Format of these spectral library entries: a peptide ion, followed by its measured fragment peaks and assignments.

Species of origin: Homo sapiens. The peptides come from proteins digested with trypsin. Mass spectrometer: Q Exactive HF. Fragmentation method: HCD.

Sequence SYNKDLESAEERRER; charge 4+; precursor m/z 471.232
```
mz = 136.075 height = 29 assignment = imm Y
mz = 175.119 height = 29 assignment = y1
mz = 178.086 height = 7
mz = 206.127 height = 12 assignment = y4+++
mz = 206.461 height = 12
mz = 209.093 height = 12
mz = 210.026 height = 19
mz = 217.962 height = 29
mz = 223.108 height = 100 assignment = a2
mz = 226.119 height = 12
mz = 251.102 height = 9 assignment = b2
mz = 302.935 height = 19
mz = 302.977 height = 12
mz = 344.845 height = 9 assignment = y8+++
mz = 373.207 height = 8 assignment = y5++
mz = 393.222 height = 14
mz = 437.728 height = 9 assignment = y6++
mz = 449.978 height = 10
mz = 499.245 height = 9
mz = 501.253 height = 8
mz = 506.593 height = 11 assignment = y12+++
mz = 506.928 height = 15 assignment = y12+++ iso1
mz = 508.254 height = 17 assignment = y8-NH3++
mz = 509.921 height = 9
mz = 516.763 height = 39 assignment = y8++
mz = 533.256 height = 8
mz = 539.269 height = 15
mz = 544.608 height = 20 assignment = y13+++
mz = 572.274 height = 7 assignment = y9-H2O++
mz = 572.778 height = 11
mz = 577.815 height = 10
mz = 581.285 height = 23 assignment = y9++
mz = 599.300 height = 11
mz = 608.267 height = 14 assignment = b5
mz = 637.827 height = 26 assignment = y10++
mz = 686.335 height = 16 assignment = y11-H2O++
mz = 695.338 height = 32 assignment = y11++
mz = 721.357 height = 7 assignment = b6
mz = 729.361 height = 7
mz = 759.379 height = 8 assignment = y12++
```
Reliability: firm